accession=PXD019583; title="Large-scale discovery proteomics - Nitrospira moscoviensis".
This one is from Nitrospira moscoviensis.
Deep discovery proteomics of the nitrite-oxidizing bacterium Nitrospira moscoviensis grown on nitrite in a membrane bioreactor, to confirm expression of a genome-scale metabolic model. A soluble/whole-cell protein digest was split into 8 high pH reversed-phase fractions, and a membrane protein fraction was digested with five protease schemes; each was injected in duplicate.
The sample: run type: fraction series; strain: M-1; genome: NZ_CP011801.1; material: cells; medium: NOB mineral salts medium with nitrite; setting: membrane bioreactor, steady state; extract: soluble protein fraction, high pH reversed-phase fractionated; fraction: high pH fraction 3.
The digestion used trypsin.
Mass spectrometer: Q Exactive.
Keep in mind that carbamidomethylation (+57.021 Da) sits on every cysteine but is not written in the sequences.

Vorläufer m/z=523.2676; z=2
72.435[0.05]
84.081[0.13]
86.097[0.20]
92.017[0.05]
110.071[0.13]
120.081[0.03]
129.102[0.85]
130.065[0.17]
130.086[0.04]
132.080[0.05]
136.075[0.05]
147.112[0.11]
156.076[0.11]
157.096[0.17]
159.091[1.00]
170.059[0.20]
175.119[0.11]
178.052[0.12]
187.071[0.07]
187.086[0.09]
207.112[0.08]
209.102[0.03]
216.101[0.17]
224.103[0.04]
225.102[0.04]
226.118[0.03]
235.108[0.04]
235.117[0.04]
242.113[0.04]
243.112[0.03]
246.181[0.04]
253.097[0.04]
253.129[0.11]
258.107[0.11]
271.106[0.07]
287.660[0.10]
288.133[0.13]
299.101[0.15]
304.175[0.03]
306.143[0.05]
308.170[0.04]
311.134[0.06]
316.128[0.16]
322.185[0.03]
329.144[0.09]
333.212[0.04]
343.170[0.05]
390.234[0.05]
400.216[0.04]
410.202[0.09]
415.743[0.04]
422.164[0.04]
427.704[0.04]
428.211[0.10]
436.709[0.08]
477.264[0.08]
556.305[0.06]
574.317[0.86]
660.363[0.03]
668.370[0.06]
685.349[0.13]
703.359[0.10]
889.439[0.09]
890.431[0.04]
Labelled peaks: 147.11 y1 +K, 246.18 y2 +V, 333.21 y3 +S, 390.23 y4 +G, 477.26 y5 +S, 574.32 y6 +P, 287.66 y6++, 703.36 y7 +E, 889.44 y8 +W, 157.10 b2 +GV, 130.09 y1-NH3, 556.31 y6-H2O, 685.35 y7-H2O, 436.71 y8-NH3++, 129.10 a2, 224.10 int. PSG-H2O, 242.11 int. PSG, 288.13 int. WE-CO, 316.13 int. WE, 329.14 int. PSGS, 428.21 int. PSGSV, 84.08 imm(K-NH3), 159.09 imm(W)
Proposed sequence: GVWEPSGSVK 0.99
Elemental formula: C47H72N12O15; Monoisotopic mass: 1044.5240 Da; Error: -3.2 ppm; Intensity explained: 60%; Bonds covered: 8 of 9; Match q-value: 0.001; Protein's organism: Nitrospira moscoviensis; Measured neutral mass: 1044.521 Da